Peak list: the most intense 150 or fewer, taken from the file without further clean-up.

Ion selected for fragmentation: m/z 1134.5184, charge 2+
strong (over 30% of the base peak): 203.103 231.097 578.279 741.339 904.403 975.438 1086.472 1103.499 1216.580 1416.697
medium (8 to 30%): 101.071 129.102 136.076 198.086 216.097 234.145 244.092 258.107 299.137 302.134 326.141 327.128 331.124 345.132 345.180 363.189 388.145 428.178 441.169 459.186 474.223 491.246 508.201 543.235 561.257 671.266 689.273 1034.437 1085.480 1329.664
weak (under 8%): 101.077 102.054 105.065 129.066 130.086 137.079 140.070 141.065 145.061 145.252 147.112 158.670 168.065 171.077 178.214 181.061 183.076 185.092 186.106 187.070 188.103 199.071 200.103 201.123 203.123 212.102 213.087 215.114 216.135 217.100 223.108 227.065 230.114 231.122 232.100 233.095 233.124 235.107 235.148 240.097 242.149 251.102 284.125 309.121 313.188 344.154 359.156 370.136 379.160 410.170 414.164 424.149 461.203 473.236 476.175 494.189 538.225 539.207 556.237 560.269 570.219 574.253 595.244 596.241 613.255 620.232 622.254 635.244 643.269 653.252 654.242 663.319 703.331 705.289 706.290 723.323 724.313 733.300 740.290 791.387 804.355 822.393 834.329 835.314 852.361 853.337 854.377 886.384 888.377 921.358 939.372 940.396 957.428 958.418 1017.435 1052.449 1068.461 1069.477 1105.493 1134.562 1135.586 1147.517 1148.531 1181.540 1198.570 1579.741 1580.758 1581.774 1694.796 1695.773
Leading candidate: TEAGSQDYSLLQAYYSQESK
Estimated probability: 0.99
Formula: C98H146N24O38; Precursor mass error: -0.3 ppm; Neutral mass: 2267.022 Da
Assignments:
* 578.279 = y(5)
* 741.339 = y(6)
* 975.438 = y(8)
* 904.403 = y(7)
* 1216.580 = y(10)
* 231.097 = b(2)
* 1103.499 = y(9)
* 1086.472 = y(9)-NH3
* 1416.697 = y(12)
* 203.103 = a(2)
* 234.145 = y(2)
* 345.180 = y(3)-H2O
* 216.097 = internal-SQ
* 1329.664 = y(11)
* 363.189 = y(3)
* 491.246 = y(4)
* 136.076 = imm. Y
* 508.201 = internal-YSQE
* 388.145 = internal-GSQD
* 474.223 = y(4)-NH3
* 671.266 = b(7)-H2O
* 302.134 = b(3)
* 689.273 = b(7)
* 331.124 = internal-SQD
* 101.071 = imm. Q
* 1085.480 = y(9)-H2O
* 258.107 = internal-QE
* 129.102 = y(1)-H2O
* 244.092 = internal-QD
* 198.086 = internal-SQ-H2O
* 428.178 = b(5)-H2O
* 561.257 = y(5)-NH3
* 1034.437 = b(10)-H2O
* 494.189 = internal-SQDY
* 284.125 = b(3)-H2O
* 724.313 = y(6)-NH3
* 344.154 = internal-AGSQ
* 560.269 = y(5)-H2O
* 886.384 = y(7)-H2O
* 313.188 = internal-LQA
* 473.236 = y(4)-H2O
* 147.112 = y(1)
* 921.358 = b(9)-H2O
* 556.237 = b(6)-H2O
* 834.329 = b(8)-H2O
* 242.149 = internal-LQ
* 723.323 = y(6)-H2O
* 414.164 = internal-YYS
* 213.087 = b(2)-H2O
* 379.160 = internal-YSQ
* 359.156 = b(4)
* 251.102 = internal-YS
* 130.086 = y(1)-NH3
* 1147.517 = b(11)-H2O
* 574.253 = b(6)
* 129.066 = internal-AG
* 957.428 = y(8)-H2O
* 240.097 = internal-QE-H2O
* 216.135 = y(2)-H2O
* 958.418 = y(8)-NH3
* 223.108 = internal-YS-CO
* 939.372 = b(9)
* 232.100 = b(2) 13C
* 200.103 = internal-QA
* 235.107 = internal-AY
* 217.100 = internal-SQ 13C
* 835.314 = b(8)-NH3
* 145.061 = internal-GS
* 1694.796 = y(14)
* 1198.570 = y(10)-H2O
* 1052.449 = b(10)
* 137.079 = imm. Y 13C
* 201.123 = internal-SL
* 230.114 = internal-QE-CO
* 235.148 = y(2) 13C
* 188.103 = internal-SQ-CO
* 102.054 = imm. E

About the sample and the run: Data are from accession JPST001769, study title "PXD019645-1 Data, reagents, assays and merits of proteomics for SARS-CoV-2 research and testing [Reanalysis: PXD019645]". Digestion enzyme: trypsin. Mass spectrometer: Orbitrap Fusion Lumos.